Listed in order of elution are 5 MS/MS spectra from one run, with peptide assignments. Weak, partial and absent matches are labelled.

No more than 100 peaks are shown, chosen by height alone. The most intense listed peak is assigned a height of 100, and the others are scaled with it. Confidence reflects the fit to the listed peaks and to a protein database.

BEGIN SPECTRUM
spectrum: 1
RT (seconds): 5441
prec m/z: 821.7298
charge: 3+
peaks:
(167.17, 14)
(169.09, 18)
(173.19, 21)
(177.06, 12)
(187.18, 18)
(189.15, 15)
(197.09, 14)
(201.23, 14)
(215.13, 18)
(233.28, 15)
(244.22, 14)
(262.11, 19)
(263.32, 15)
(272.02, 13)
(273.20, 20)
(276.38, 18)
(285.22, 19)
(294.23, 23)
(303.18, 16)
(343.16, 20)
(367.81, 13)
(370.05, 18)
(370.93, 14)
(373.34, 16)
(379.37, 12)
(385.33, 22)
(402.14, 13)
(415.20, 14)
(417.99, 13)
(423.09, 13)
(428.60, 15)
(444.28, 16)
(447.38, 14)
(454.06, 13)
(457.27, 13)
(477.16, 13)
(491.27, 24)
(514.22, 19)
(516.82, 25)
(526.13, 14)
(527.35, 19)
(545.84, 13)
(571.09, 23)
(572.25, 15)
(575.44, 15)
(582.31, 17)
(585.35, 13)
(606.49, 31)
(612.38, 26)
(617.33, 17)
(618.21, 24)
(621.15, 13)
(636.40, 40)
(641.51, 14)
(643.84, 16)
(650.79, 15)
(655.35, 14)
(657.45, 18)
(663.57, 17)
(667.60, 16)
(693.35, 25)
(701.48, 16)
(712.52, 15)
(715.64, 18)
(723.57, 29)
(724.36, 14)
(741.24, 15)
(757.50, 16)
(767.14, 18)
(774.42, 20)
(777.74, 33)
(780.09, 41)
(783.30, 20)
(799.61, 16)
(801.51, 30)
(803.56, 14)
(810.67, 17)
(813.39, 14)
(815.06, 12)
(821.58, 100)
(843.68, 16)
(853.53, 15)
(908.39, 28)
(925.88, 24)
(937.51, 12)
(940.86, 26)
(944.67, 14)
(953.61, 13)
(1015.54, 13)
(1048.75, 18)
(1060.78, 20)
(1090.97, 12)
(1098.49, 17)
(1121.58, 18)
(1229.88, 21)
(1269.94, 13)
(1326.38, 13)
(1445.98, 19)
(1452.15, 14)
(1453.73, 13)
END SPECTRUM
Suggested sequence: unassigned

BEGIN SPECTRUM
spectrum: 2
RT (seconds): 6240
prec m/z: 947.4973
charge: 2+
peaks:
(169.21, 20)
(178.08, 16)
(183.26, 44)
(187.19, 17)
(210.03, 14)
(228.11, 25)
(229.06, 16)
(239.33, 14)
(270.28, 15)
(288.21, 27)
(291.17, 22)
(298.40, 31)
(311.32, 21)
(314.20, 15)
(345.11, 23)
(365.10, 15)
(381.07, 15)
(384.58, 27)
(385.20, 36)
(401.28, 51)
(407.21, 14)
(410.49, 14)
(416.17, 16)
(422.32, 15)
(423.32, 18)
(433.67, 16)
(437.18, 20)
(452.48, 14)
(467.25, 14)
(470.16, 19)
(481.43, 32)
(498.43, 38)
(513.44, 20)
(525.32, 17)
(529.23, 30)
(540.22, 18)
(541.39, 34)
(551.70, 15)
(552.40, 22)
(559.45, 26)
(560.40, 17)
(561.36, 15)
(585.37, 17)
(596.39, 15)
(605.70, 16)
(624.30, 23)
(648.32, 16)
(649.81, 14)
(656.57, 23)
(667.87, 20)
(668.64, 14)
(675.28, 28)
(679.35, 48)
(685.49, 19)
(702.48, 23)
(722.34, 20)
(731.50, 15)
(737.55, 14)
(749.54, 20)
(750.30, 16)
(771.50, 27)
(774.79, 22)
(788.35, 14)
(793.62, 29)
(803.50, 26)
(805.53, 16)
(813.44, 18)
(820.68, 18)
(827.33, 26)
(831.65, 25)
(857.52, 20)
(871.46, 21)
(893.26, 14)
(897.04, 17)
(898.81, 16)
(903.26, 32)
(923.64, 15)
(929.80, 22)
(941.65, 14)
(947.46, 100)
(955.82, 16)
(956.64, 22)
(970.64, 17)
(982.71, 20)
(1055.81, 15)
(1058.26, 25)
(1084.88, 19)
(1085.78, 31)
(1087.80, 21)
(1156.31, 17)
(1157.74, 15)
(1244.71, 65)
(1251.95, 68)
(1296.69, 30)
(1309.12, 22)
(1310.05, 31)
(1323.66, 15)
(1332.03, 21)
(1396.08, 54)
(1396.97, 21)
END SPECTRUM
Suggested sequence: TGEPISGPVVVGIM[+15.9949]YVMK picked at isotope +1
Match confidence: favoured, 65%
Also possible: TGEPISGPVVVGIMYVM[+15.9949]K picked at isotope +1 - outside chance, 10%
Peak identities, assuming the first: 270.28: b3-H2O, 288.21: b3, 385.20: b4, 498.43: b5, 540.22: y4, 585.37: b6, 803.50: y15^2, 820.68: b9-H2O, 857.52: y7, 956.64: y8, 1055.81: y9, 1251.95: y11, 1309.12: y12, 1396.08: y13, 1396.97: y13 isotope

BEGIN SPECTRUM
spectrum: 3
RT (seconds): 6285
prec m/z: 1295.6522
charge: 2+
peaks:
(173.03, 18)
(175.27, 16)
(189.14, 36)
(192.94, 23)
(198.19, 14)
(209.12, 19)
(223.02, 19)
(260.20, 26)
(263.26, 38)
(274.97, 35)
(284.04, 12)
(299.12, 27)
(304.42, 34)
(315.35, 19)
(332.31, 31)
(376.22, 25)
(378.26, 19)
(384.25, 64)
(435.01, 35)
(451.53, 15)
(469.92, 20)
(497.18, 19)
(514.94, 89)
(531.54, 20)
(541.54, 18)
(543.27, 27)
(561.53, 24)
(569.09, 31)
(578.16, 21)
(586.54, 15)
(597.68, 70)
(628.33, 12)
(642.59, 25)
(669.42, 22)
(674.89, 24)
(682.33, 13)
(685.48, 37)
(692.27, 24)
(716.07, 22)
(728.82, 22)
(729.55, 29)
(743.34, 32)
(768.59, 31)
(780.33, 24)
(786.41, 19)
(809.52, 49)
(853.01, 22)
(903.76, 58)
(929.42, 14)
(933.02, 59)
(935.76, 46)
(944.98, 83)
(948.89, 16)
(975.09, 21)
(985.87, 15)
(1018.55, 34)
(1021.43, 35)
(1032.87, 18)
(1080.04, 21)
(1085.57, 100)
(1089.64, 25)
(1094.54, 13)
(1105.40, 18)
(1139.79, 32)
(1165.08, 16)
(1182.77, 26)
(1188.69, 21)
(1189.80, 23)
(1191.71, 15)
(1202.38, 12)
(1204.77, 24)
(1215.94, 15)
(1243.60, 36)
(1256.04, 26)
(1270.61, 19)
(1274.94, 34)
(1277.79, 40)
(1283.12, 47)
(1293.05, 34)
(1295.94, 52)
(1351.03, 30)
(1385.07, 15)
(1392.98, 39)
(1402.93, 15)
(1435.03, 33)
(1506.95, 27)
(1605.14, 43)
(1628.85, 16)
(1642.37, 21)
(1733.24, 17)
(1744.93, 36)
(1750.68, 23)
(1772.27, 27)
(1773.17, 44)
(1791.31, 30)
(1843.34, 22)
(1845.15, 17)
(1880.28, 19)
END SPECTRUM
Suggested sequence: VYPQGALAGQVLGM[+15.9949]LGDSGGLEGVER picked at isotope +1
Match confidence: uncertain, 50%
Also possible: VYPQGALAGQ[+0.9840]VLGM[+15.9949]LGDSGGLEGVER - outside chance, 5%
Peak identities, assuming the first: 175.27: y1, 263.26: b2, 304.42: y2, 332.31: a3, 729.55: b7, 903.76: y9, 985.87: b10, 1018.55: y10, 1188.69: y12, 1385.07: b14-NH3, 1392.98: y14, 1605.14: y16, 1733.24: y17

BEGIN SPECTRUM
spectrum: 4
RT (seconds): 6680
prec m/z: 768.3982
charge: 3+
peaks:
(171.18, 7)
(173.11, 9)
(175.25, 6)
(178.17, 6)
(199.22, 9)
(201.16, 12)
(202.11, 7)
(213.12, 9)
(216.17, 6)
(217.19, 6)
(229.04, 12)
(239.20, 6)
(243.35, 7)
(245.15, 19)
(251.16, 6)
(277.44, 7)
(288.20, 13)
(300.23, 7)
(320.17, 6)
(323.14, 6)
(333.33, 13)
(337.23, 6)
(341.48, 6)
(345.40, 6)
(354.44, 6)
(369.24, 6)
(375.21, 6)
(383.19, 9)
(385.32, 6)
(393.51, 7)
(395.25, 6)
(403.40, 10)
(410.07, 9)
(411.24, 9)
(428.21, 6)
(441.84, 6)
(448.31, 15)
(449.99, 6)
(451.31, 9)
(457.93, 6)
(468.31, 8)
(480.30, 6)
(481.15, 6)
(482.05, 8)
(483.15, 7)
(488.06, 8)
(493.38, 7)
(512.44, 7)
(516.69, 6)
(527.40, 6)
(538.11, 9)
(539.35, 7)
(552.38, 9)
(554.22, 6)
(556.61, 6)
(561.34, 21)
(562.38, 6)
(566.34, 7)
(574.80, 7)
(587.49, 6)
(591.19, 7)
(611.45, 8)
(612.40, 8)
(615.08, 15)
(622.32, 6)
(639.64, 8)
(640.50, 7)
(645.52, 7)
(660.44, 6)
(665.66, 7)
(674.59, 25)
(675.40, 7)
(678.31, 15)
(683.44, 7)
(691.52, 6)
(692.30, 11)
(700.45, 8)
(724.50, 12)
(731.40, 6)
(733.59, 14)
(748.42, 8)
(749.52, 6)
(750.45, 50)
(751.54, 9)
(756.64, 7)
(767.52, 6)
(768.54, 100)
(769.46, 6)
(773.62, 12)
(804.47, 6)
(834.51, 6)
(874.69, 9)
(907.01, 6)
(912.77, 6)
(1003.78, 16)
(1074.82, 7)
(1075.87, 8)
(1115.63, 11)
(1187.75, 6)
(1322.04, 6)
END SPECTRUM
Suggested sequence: GPVYC[+57.0215]TPPTAALAETVLLDSAR picked at isotope +1
Match confidence: secure, 99%
Theoretical neutral mass: 2301.1675 Da | Share of listed intensity explained: 20%
Peak identities: 175.25: y1, 333.33: y3, 448.31: y4, 561.34: y5, 562.38: y5 isotope, 615.08: b12^2, 660.44: b6-H2O, 665.66: y13^2, 674.59: y6, 675.40: y6 isotope, 678.31: b6, 773.62: y7, 874.69: y8, 1003.78: y9, 1115.63: b11, 1187.75: y11

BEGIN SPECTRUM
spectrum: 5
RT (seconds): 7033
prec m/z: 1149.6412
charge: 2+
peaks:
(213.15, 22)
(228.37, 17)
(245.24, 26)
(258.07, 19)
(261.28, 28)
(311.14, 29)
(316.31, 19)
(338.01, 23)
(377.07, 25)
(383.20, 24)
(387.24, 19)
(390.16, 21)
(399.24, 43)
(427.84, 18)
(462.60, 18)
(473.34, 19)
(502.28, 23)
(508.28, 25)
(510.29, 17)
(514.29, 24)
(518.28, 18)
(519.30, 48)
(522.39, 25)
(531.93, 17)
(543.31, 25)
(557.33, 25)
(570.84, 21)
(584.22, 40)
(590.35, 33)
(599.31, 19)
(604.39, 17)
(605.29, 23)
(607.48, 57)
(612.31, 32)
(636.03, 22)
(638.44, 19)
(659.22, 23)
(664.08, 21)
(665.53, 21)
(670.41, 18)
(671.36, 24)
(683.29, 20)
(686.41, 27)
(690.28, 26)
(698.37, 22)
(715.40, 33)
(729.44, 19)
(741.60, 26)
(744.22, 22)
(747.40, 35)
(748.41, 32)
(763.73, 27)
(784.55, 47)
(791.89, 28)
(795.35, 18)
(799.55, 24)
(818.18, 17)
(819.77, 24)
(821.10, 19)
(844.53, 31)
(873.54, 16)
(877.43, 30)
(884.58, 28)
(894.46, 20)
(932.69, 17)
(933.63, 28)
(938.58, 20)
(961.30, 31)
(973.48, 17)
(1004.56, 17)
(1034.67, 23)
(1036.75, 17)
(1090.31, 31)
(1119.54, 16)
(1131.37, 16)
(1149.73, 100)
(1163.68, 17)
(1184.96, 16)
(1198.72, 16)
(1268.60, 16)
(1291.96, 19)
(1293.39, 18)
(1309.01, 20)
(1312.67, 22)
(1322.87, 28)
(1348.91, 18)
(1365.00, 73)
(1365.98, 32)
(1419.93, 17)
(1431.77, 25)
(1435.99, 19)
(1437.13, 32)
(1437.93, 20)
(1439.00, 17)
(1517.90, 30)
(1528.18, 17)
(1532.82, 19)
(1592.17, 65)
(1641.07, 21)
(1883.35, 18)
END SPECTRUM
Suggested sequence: no reliable match

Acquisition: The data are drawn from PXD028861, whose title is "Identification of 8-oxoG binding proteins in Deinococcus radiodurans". The sample is from Deinococcus radiodurans R1 = ATCC 13939 = DSM 20539. Protease for the digest: trypsin. MS/MS fragmentation: HCD. Fragment m/z values are accurate only to about 0.5.